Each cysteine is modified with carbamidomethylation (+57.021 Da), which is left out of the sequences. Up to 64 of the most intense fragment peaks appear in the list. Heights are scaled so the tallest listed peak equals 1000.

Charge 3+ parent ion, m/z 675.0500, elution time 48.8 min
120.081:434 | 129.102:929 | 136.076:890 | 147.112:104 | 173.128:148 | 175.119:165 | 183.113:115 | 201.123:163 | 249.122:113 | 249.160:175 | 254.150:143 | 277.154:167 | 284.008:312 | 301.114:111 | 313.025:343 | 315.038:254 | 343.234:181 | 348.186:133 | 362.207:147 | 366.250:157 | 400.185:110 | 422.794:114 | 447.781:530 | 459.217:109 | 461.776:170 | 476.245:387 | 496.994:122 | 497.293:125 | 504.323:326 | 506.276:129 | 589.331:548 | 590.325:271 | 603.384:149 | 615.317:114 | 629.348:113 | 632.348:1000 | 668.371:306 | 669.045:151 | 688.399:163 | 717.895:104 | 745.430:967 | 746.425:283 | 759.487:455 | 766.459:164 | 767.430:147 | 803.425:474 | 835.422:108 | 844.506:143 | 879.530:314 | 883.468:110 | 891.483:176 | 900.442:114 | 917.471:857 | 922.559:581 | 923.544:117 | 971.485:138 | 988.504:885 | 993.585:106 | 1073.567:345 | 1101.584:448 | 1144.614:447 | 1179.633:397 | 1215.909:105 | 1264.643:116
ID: RKLTFLYLANDVIQNSK
Match confidence: 75%
Neutral mass: 2022.128 Da
Peak identities:
imm(F): 120.081
y1-18: 129.102
imm(Y): 136.076
y1: 147.112
internal TF: 249.122
internal LY-28: 249.160
internal LY: 277.154
internal AND: 301.114
internal KLT: 343.234
y3: 348.186
internal LTF: 362.207
y4-17: 459.217
b7^2: 461.776
y4: 476.245
y5: 589.331
b11^2: 668.371
p-18^3: 669.045
y6: 688.399
b12^2: 717.895
b6: 759.487
y7: 803.425
y8-17: 900.442
y8: 917.471
b7: 922.559
y9-17: 971.485
y9: 988.504
y10: 1101.584
y11: 1264.643

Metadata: Organism(s): Homo sapiens. Note that fragmentation was by HCD.